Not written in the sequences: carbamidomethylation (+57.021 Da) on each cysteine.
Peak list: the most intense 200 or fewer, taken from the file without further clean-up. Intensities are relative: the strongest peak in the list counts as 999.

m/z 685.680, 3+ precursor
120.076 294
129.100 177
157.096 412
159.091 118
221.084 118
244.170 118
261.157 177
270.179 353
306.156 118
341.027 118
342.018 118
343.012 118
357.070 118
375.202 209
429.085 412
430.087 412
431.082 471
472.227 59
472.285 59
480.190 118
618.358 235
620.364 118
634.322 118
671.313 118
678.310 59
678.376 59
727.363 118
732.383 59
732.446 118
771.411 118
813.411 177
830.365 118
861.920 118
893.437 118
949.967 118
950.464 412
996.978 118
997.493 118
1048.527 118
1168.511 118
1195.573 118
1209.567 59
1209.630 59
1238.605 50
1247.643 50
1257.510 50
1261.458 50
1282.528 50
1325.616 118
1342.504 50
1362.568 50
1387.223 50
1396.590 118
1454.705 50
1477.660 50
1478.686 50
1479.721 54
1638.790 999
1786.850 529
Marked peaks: {"244.170": "y2+", "618.358": "y5+", "1048.527": "y9+", "1195.573": "y10+", "1638.790": "y13+", "893.437": "y14++", "949.967": "y15++", "157.096": "b2+", "270.179": "b3+", "129.100": "a2+", "375.202": "int. IFN", "159.091": "imm(W)"}
Possible sequences:
1. GVLFWKEM(+15.99)DDSIFNLPK, 0.90
Mods: oxidation on M8; Explained intensity: 33%; Backbone bonds with an ion: 7 of 16; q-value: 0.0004; Neutral mass: 2054.018 Da

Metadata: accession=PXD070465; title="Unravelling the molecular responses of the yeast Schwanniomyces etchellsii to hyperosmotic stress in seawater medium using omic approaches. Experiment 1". The digest was prepared with trypsin. Instrument = TripleTOF 6600+.